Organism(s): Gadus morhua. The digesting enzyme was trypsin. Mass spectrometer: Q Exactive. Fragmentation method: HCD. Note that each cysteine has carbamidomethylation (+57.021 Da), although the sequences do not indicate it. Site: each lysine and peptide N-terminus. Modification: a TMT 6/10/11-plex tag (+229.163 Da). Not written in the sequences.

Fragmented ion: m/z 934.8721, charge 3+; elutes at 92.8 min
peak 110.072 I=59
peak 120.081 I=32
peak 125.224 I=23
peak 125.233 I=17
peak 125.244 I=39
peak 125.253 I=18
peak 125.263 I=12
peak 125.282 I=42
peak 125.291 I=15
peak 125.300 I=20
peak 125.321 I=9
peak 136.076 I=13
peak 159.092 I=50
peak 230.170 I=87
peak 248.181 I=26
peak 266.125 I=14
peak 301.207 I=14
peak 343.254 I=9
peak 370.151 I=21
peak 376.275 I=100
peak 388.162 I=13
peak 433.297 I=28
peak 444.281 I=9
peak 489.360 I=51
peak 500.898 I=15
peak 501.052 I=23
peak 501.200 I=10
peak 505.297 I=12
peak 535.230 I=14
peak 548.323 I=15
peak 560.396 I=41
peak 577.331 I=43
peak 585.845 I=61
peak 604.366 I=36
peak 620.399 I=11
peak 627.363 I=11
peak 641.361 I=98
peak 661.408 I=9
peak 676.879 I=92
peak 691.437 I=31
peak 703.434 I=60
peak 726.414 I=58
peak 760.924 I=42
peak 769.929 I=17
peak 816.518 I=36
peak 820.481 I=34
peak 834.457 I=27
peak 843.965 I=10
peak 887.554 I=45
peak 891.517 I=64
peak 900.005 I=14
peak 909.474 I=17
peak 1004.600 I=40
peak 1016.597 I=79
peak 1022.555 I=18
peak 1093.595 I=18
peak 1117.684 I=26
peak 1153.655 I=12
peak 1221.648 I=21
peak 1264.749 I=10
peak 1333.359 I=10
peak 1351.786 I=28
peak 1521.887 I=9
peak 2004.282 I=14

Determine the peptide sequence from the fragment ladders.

The 3+ precursor ion, m/z 934.8721, has neutral mass 2801.594 Da.

y-ion ladder, read starting at the C-terminus, from H2O plus a proton (19.018):
y1 376.275: +357.257 = K(+229.16)
y2 489.360: +113.085 = L/I
y3 560.396: +71.036 = A
y4 691.437: +131.041 = M
y5 820.481: +129.044 = E
y6 891.517: +71.036 = A
y7 1004.600: +113.083 = L/I
y8 1117.684: +113.084 = L/I
y9 1264.749: +147.065 = F
y10 1351.786: +87.037 = S
y12 1521.887: +170.101 = a gap that may be A + V, or G + L/I (this step gives no order)
Delta mass, final y ion to intact peptide (MH+): 1280.71 = residues not identified by this step

b series (read from the N-terminus; start 1.007, a proton):
b1 301.207: +300.200 = A with the terminal +229.16
b3 505.297: +204.090 = a gap that may be F + G (this step gives no order)
b4 604.366: +99.069 = V
b5 703.434: +99.068 = V
b6 816.518: +113.084 = L/I
b7 887.554: +71.036 = A
b8 1016.597: +129.043 = E
b9 1153.655: +137.058 = H

Joining the ladders at b 1153.655 and y 1521.887: 128.07 = Q

Partial sequence: A[204.090]VVLAEHQ[170.101]SFLLAEMALK. Leu and Ile weigh the same, so both are written L.

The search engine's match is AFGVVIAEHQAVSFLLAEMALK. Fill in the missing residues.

204.090: FG, 204.090 by calculation
170.101: AV, 170.106 by calculation
Its calculated mass is 2801.592 Da, and the precursor gives 2801.594.

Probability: 99%
Fragment ions: y1 = 376.275; y2 = 489.360; y3 = 560.396; y4 = 691.437; y5 = 820.481; y6 = 891.517; y7 = 1004.600; y8 = 1117.684; y9 = 1264.749; y10 = 1351.786; y12 = 1521.887; b1 = 301.207; b3 = 505.297; b4 = 604.366; b5 = 703.434; b6 = 816.518; b7 = 887.554; b8 = 1016.597; b9 = 1153.655; b9++ = 577.331; b10++ = 641.361; b11++ = 676.879; b12++ = 726.414; b13++ = 769.929; b15++ = 900.005; b13-H2O++ = 760.924; b14-H2O++ = 834.457; internal HQ = 266.125; Imm-H = 110.072; Imm-F = 120.081; cleaved tag = 230.170